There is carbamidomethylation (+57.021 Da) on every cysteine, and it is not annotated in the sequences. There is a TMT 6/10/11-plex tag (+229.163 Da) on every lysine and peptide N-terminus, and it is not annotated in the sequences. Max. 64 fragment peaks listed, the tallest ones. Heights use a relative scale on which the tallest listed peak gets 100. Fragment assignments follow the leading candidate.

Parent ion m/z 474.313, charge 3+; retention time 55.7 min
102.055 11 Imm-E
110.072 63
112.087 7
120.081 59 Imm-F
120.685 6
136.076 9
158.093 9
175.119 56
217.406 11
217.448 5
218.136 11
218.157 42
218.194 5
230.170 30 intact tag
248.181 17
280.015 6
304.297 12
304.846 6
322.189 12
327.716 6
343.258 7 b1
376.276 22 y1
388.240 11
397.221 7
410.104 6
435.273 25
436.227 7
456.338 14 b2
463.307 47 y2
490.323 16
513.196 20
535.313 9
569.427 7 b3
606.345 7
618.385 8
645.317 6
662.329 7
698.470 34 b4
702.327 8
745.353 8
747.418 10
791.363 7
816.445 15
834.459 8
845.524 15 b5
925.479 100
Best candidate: IILEFLSK
Match probability: 99%
Modified residues: only the fixed ones | Molecular formula: C63[13C]8H119N11[15N]2O16 | Theoretical neutral mass: 1419.9107 Da | Explained intensity: 30% | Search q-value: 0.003 | Protein's organism: Rattus norvegicus

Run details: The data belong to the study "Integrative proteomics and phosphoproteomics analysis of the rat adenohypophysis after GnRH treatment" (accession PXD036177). Species of origin: Rattus norvegicus. Sample details: material: adenohypophysis; multiplexed conditions: negative control and GnRH (gonadorelin) treated. Proteolysis was carried out with trypsin. Instrument = Q Exactive HF; fragmentation = HCD.